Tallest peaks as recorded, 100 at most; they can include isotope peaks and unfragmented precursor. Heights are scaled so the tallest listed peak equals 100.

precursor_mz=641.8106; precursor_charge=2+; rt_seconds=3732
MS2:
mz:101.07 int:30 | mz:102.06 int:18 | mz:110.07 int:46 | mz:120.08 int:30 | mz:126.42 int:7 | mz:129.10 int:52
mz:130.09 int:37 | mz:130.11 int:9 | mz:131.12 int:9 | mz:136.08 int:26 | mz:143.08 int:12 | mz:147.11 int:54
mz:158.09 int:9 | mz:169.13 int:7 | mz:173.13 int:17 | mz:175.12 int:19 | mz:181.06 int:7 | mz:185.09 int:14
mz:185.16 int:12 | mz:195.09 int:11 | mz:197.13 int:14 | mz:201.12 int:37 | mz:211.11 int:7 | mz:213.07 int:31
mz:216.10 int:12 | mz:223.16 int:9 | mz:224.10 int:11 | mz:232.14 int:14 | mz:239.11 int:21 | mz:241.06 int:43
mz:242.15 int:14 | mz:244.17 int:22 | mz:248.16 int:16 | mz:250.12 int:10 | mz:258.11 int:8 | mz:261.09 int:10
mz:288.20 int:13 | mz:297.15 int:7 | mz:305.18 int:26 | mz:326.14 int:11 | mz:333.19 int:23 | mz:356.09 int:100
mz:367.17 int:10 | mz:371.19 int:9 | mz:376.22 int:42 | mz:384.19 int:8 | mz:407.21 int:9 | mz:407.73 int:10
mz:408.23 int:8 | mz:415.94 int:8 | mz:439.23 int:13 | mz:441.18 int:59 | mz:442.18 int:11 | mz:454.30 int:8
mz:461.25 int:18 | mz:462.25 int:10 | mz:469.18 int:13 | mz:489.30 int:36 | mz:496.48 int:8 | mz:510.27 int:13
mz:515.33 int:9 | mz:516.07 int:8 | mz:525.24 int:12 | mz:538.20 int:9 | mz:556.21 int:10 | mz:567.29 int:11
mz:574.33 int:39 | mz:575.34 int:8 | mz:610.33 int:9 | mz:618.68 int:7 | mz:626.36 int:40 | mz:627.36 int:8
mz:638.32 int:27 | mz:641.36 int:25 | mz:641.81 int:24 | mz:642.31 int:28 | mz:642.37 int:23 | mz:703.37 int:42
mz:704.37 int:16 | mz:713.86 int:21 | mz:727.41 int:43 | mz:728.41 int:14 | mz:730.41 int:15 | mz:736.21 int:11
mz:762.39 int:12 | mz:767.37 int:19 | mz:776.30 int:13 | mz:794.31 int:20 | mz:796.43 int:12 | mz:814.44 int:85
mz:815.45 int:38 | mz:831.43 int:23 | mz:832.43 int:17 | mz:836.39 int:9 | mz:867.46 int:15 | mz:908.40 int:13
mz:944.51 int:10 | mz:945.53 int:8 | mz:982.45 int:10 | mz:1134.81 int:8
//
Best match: C(+39.99)PDISTHLAGTK
Confidence in the match: moderate
Observed mass: 1281.607 Da
What each peak is: 110.07 -> imm H, 129.10 -> y1-H2O, 130.09 -> y1-NH3, 130.11 -> y1-H2O isotope, 147.11 -> y1, 213.07 -> a2, 241.06 -> b2, 242.15 -> internal-LAG, 248.16 -> y2, 305.18 -> y3, 326.14 -> internal-STH, 356.09 -> b3, 376.22 -> y4, 407.73 -> y8 2+, 408.23 -> y8 2+ isotope, 439.23 -> internal-ISTH, 441.18 -> a4, 442.18 -> a4 isotope, 469.18 -> b4, 489.30 -> y5, 538.20 -> b5-H2O, 556.21 -> b5, 626.36 -> y6, 627.36 -> y6 isotope, 641.81 -> precursor 2+, 642.31 -> precursor 2+ isotope, 727.41 -> y7, 728.41 -> y7 isotope, 776.30 -> b7-H2O, 794.31 -> b7, 796.43 -> y8-H2O, 814.44 -> y8, 815.45 -> y8 isotope

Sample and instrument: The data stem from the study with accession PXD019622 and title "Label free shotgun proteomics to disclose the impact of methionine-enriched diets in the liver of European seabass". Biological source: Dicentrarchus labrax. Liver protein extracted in urea/thiourea/CHAPS, 2-D cleanup, SP3 preparation, Trypsin/LysC digestion; nanoLC on 50 cm C18 EASY-Spray column coupled to Q Exactive, positive DDA top-10 HCD; TOP3 precursor-intensity label-free quantification. The sample: material: liver; time: 85 days of feeding. For digestion, trypsin was used. The mass spectrometer used for acquisition was Q Exactive.